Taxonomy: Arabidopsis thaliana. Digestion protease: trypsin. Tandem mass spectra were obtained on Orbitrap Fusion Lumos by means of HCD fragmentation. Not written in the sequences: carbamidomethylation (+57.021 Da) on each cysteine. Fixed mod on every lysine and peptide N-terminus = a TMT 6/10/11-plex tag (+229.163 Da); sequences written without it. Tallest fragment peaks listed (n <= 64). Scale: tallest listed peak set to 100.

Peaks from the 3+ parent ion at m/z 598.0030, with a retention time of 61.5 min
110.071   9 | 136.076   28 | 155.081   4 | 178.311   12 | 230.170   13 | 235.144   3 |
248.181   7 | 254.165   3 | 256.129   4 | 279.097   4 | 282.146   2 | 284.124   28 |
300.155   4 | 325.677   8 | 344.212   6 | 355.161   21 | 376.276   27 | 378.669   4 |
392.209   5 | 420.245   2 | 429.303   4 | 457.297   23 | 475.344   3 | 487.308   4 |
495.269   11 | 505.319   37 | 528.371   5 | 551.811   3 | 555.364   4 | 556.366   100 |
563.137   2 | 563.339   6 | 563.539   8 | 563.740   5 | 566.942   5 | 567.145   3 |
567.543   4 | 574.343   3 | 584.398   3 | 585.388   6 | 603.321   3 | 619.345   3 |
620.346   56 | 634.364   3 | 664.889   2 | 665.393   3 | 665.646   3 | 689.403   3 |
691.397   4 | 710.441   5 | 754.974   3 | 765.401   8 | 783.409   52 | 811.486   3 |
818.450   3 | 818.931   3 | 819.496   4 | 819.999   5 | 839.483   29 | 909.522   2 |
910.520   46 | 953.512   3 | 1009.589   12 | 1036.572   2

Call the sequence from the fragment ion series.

The neutral mass is 1790.987 Da for the 3+ precursor at m/z 598.0030.

y series (read from the C-terminus; start 19.018, water plus a proton):
y1 376.276: +357.258 = K(+229.16)
y2 505.319: +129.043 = E
y3 620.346: +115.027 = maybe D
y4 783.409: +163.063 = Y
y6 953.512: +170.103 = perhaps A + V, or G + L/I (order unknown)
End of the y ladder to MH+: 838.48 = a gap (residues unknown)

We read the b series from the N-terminus, starting from a proton (1.007):
b1 344.212: +343.205 = N with the terminal +229.16
b2 457.297: +113.085 = L/I
b3 556.366: +99.069 = V
b5 710.441: +154.075 = perhaps G + P (order unknown)
b6 839.483: +129.042 = E
b7 910.520: +71.037 = A
b8 1009.589: +99.069 = V

So far the sequence reads NLV[154.075 Da]EAVY[115.027 Da]EK, with masses in place of the unread parts. L stands for leucine or isoleucine, which have the same mass.

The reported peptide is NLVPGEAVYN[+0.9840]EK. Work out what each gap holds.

154.075 Da is PG, whose residues add up to 154.074.
115.027 Da is N[+0.9840], whose residues add up to 115.027.
Whole peptide: calculated 1790.982 Da, measured 1790.987.

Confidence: very strong, 99%
Labelled peaks:
136.076 → imm. Y
155.081 → int(PG)
230.170 → tag ion
279.097 → int(YN[+0.9840])
282.146 → int(EAV-H2O)
284.124 → int(PGE)
300.155 → int(EAV)
344.212 → b1
355.161 → int(PGEA)
376.276 → y1
392.209 → y4++
429.303 → a2
457.297 → b2
487.308 → y2-H2O
505.319 → y2
528.371 → a3
556.366 → b3
603.321 → y3-NH3
620.346 → y3
710.441 → b5
765.401 → y4-H2O
783.409 → y4
811.486 → a6
839.483 → b6
910.520 → b7
953.512 → y6
1009.589 → b8